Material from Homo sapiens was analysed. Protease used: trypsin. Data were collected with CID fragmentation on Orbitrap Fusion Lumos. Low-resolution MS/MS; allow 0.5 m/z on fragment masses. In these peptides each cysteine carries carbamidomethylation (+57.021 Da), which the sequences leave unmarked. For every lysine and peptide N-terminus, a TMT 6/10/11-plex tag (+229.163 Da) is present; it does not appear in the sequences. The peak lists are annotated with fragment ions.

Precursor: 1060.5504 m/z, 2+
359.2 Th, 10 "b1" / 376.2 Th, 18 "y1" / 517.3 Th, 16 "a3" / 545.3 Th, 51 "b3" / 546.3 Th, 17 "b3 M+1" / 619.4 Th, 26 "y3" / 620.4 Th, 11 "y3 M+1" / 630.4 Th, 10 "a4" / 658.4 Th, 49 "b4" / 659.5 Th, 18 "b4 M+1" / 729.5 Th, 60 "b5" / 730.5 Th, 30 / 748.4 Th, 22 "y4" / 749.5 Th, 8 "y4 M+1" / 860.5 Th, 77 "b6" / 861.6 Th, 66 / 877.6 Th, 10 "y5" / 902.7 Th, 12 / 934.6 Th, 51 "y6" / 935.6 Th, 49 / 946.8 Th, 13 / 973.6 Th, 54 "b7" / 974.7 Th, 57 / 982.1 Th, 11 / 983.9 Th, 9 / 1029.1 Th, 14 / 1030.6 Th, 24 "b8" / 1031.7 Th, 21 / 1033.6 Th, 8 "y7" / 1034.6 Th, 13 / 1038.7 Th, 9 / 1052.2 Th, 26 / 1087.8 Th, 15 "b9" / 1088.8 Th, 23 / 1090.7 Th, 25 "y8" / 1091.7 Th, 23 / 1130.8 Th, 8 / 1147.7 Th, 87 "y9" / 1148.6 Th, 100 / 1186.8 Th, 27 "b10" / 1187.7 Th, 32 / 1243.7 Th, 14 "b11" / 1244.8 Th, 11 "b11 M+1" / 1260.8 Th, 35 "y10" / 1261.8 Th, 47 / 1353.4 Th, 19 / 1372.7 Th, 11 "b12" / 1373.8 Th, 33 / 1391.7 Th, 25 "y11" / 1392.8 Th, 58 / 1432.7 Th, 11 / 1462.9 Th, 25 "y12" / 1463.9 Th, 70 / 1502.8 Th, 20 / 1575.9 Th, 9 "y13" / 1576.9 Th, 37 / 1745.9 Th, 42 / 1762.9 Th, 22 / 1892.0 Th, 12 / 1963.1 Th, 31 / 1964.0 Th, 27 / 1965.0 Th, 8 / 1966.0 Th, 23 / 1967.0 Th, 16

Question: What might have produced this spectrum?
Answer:
1. EGEIAMLGGVGEENEK | confident

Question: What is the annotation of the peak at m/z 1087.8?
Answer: m/z: 1087.8 | Ion: b9 | Description: the first 9 residues (EGEIAMLGG), charge 1+

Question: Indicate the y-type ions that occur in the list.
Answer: y1, y3, y4, y5, y6, y7, y8, y9, y10, y11, y12 and y13.

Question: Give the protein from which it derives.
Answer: Cytokine receptor-like factor 3 (CRLF3, Q8IUI8), residues 112 to 127.

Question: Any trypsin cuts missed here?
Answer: No missed cleavages.